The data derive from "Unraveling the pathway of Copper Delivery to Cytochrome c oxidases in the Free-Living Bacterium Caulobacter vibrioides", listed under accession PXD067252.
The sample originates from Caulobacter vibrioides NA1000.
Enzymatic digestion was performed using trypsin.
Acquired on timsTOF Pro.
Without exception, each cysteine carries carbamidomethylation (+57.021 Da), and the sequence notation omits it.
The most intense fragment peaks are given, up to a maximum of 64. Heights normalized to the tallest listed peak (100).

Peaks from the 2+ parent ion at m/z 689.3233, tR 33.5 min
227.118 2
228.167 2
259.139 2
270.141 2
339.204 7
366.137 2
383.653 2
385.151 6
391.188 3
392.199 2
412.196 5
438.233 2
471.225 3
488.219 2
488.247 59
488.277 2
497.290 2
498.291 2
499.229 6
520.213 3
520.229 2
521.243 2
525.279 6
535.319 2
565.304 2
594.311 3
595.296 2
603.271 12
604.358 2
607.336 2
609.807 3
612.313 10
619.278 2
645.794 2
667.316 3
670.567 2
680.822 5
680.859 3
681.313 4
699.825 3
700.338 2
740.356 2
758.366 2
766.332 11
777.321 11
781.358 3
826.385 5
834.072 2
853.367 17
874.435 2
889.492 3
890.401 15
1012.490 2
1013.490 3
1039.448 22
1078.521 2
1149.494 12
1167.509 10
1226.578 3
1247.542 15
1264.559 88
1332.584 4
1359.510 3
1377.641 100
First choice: LPQWSYDPSER, probability 99%
Modified residues: none | Molecular formula: C62H88N16O20 | Precursor mass error: -2.9 ppm | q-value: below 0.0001 | Neutral mass: 1376.632 Da
Annotation: 339.204: b3, 391.188: y3, 412.196: internal PQW, 471.225: y4-NH3, 488.247: y4, 497.290: a4, 499.229: internal PQWS, 520.229: y8++, 525.279: b4, 594.311: b5-H2O, 595.296: b5-NH3, 603.271: y5, 612.313: b5, 680.822: prec-NH3++, 766.332: y6, 777.321: internal PQWSYD, 853.367: y7, 890.401: b7, 1039.448: y8, 1149.494: y9-H2O, 1167.509: y9, 1247.542: y10-NH3, 1264.559: y10, 1377.641: prec